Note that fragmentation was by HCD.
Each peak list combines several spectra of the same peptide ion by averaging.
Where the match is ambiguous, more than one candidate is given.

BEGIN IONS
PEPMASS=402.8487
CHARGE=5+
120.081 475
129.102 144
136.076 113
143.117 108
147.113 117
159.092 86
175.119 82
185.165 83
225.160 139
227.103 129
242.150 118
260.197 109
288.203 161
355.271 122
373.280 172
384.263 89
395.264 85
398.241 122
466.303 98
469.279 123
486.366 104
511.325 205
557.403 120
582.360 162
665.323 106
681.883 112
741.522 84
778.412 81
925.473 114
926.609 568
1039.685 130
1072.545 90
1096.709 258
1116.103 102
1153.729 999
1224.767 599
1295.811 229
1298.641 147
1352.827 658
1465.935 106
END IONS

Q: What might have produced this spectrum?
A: M(+15.99)KVAVLGAAGGIGQALALLLK (high)

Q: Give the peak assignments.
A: 129.102 y1-H2O, 147.113 y1, 242.150 int. LGA, 260.197 y2, 355.271 y3-H2O, 373.280 y3, 486.366 y4, 557.403 y5, 741.522 y7, 926.609 y9, 1039.685 y10, 1096.709 y11, 1153.729 y12, 1224.767 y13, 1295.811 y14, 1352.827 y15

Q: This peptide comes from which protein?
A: Malate dehydrogenase (mdh, P61889), residues 1 to 21.